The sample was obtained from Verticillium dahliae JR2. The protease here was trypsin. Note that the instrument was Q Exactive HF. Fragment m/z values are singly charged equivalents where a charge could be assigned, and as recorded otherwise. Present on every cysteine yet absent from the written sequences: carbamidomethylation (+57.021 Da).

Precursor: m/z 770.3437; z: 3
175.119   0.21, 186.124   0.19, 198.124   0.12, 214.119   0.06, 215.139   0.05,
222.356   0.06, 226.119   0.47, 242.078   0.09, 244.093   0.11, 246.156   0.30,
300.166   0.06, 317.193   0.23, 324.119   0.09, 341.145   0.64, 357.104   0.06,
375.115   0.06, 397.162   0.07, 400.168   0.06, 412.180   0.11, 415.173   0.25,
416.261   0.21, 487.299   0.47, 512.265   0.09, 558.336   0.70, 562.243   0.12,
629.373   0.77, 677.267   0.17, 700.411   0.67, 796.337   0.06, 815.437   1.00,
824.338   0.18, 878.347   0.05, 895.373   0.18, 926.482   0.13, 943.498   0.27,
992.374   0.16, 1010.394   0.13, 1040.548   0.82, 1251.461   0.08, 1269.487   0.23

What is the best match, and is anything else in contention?
YNHFDFADGSDPQDAAAAVAAR
Reliability: 0.99
Lower-ranked matches: nothing close

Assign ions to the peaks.
y1: 175.119
y2: 246.156
y3: 317.193
y4: 416.261
y5: 487.299
y6: 558.336
y7: 629.373
y8: 700.411
y9: 815.437
y10: 943.498
y11: 1040.548
b3: 415.173
b4: 562.243
b5: 677.267
b6: 824.338
b7: 895.373
b8: 1010.394
b11: 1269.487
y3-17: 300.166
y11-17^2+: 512.265
b3-18: 397.162
b7-17: 878.347
b11-18: 1251.461
a6: 796.337
internal PQ-28: 198.124
internal AAA: 214.119
internal PQ: 226.119
internal QD: 244.093
internal DPQ: 341.145
internal DGSD: 375.115
internal PQDA: 412.180

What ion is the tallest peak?
The signal at m/z 815.437 corresponds to y9, namely the last 9 residues (DAAAAVAAR), charge 1+.

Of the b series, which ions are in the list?
b3, b4, b5, b6, b7, b8 and b11.

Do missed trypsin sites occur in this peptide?
No missed cleavages.

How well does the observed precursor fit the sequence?
By calculation the m/z is 770.3454, which means an error of -2.3 ppm.